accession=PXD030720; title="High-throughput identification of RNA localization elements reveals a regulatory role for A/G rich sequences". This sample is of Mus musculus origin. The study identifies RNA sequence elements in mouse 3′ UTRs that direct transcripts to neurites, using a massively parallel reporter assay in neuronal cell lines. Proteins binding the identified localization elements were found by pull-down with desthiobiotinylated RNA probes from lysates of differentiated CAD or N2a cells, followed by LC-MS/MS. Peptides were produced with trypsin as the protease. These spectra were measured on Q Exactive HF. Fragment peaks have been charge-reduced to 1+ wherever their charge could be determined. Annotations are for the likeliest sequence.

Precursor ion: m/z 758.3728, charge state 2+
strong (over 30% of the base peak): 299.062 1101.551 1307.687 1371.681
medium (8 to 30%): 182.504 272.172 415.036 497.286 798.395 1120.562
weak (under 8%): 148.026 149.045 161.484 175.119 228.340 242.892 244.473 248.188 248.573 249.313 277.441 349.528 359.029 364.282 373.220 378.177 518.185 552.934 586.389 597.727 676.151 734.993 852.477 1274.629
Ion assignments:
- y5, 497.286
- y8, 798.395
- y12, 1120.562
- y14, 1274.629
- y15, 1371.681
- b5-H2O, 378.177
Sequence: SGPPGPPGAP[Oxidation]GMPPGGR[Methyl], 20%; SGPPGPPGAPGM[Oxidation]PPGGR[Methyl], 10%; anything else, 70%
Same sequence; the site is what is uncertain.